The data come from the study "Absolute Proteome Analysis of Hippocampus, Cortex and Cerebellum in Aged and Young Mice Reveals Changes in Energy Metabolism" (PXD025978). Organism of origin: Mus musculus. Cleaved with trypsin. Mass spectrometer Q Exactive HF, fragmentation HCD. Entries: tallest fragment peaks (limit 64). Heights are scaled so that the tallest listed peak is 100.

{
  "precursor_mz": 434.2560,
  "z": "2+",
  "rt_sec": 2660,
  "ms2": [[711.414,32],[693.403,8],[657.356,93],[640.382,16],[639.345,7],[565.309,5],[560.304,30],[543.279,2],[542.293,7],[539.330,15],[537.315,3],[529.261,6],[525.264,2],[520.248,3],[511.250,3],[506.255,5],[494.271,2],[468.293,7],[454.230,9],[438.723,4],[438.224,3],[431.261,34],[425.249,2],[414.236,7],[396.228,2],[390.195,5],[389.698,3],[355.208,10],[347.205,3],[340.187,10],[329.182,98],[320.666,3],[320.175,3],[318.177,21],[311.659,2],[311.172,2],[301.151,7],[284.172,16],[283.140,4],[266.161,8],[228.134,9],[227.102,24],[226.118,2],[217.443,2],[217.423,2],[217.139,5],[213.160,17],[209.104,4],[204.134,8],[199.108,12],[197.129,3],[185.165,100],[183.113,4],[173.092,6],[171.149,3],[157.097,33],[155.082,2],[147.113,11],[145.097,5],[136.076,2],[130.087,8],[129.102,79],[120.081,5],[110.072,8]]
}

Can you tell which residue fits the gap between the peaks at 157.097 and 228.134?
Here the gap is 71.037, a match for alanine (A) with its residue mass of 71.037.

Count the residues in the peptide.
9 residues long.

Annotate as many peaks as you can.
147.113 y1 +K, 284.172 y2 +H, 355.208 y3 +A, 468.293 y4 +L, 539.330 y5 +A, 640.382 y6 +T, 711.414 y7 +A, 157.097 b2 +GV, 228.134 b3 +A, 329.182 b4 +T, 130.087 y1-NH3, 266.161 y2-H2O, 693.403 y7-H2O, 347.205 y7-H2O++, 311.172 b4-H2O, 129.102 a2, 425.249 precursor-H2O++, 145.097 internal AT-CO, 155.082 internal AT-H2O, 173.092 internal AT, 209.104 internal AH, 110.072 imm H

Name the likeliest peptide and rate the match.
GVATALAHK
Probability: 99%

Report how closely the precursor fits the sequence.
Theory gives m/z 434.2560; the error is then +0.1 ppm.

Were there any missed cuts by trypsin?
The peptide contains none.